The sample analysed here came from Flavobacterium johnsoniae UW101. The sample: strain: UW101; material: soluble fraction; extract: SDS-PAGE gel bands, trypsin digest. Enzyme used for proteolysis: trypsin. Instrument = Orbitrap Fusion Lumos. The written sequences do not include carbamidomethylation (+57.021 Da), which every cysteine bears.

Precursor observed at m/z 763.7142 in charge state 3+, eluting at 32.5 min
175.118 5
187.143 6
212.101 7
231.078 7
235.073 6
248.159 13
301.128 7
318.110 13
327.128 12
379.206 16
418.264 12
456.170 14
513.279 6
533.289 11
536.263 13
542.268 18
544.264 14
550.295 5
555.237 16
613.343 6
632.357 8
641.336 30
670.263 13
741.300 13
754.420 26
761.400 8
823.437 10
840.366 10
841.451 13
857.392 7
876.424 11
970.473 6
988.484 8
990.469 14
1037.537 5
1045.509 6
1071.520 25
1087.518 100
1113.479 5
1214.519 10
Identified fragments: 1087.52 = y10; 641.34 = b5; 754.42 = b6; 1071.52 = b9-H2O; 542.27 = b4; 379.21 = b3; 555.24 = PNDEV internal; 456.17 = PNDE internal; 990.47 = y9; 544.26 = y10 2+; 670.26 = PNDEVD internal; 841.45 = b7; 248.16 = y2; 536.26 = b9-H2O 2+; 327.13 = PND internal; 418.26 = y4; 876.42 = y8; 533.29 = y5; 823.44 = b7-H2O; 632.36 = y6; 761.40 = y7; 988.48 = b8; 301.13 = HY internal; 212.10 = PN internal; 513.28 = HYVL internal; 613.34 = a5; 235.07 = SM[Oxidation] internal; 970.47 = b8-H2O
Rank 1: IQHYVLSM[Oxidation]TIPNDEVDAVTK - almost certain
Modifications: oxidation on M8
Calculated monoisotopic mass: 2288.1358 Da
Precursor mass error: -6.6 ppm
Cleavages seen: 14 of 19
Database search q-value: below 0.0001
Protein match: SnoaL-like domain-containing protein (Fjoh_1338, A5FK93)
Protein positions: 127-146
Protein's organism: Flavobacterium johnsoniae
Neutral mass: 2288.121 Da
Residues the ladder does not order: I1-H3, T9-I10, A17-V18, T19-K20